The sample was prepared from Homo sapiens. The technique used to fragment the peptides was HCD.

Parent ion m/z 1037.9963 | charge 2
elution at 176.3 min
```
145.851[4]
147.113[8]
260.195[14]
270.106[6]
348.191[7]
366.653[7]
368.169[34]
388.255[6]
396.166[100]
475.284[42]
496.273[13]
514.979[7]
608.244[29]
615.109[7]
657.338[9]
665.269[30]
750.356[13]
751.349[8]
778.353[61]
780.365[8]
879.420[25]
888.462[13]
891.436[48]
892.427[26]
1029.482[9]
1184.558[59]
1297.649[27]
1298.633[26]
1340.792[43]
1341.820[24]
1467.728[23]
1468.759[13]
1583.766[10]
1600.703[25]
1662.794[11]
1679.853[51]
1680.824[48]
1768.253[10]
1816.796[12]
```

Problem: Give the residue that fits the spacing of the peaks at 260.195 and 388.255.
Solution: They sit 128.060 apart, and that matches glutamine (Q) (residue mass 128.059).

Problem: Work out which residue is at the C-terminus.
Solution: Lysine, written K.

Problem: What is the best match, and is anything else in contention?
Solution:
  (pyro)-QFHPDGLIFGTGTMDSQIK	very high

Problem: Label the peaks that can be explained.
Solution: y1 147.113 | y2 260.195 | int PDG 270.106 | a3 368.169 | y3 388.255 | b3 396.166 | y4 475.284 | int PDGLI 496.273 | b5 608.244 | b6 665.269 | a7 750.356 | b7 778.353 | y8 879.420 | b8 891.436 | prec-NH3++ 1029.482 | y11 1184.558 | y12 1297.649 | y14 1467.728 | b15 1600.703 | y16-NH3 1662.794 | y16 1679.853

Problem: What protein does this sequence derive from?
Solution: Pre-mRNA-processing factor 19 (PRPF19, Q9UMS4), residues 357 to 375.

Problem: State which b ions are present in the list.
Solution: b3, b5, b6, b7, b8 and b15.